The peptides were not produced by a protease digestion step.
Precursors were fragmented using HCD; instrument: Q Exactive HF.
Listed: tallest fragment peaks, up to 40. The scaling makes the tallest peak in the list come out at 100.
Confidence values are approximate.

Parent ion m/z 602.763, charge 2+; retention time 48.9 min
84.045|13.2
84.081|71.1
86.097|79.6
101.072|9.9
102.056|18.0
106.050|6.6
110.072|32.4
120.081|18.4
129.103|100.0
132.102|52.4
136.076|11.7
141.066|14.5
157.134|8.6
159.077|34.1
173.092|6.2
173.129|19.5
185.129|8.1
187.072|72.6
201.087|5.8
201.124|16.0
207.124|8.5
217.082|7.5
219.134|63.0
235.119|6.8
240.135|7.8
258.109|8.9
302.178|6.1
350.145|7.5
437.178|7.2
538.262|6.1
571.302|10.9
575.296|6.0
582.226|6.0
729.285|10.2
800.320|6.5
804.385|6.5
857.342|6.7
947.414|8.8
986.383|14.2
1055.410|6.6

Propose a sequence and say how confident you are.
GEAPDHSYESL [0.99]

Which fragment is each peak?
86.097 -> L/I immonium; 187.072 -> b2; 219.134 -> y2; 132.102 -> y1; 159.077 -> a2; 110.072 -> H immonium; 102.056 -> E immonium; 201.124 -> y2-H2O; 986.383 -> b9; 84.045 -> E-H2O immonium; 136.076 -> Y immonium; 729.285 -> internal PDHSYE; 258.109 -> b3; 947.414 -> y8; 217.082 -> internal ES; 350.145 -> internal PDH; 437.178 -> internal PDHS; 857.342 -> b8; 1055.410 -> b10-H2O; 173.092 -> internal EA-CO; 201.087 -> internal EA

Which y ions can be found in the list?
y1, y2 and y8.

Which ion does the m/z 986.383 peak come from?
The identity of the m/z 986.383 peak is b9: the first 9 residues (GEAPDHSYE), charge 1+.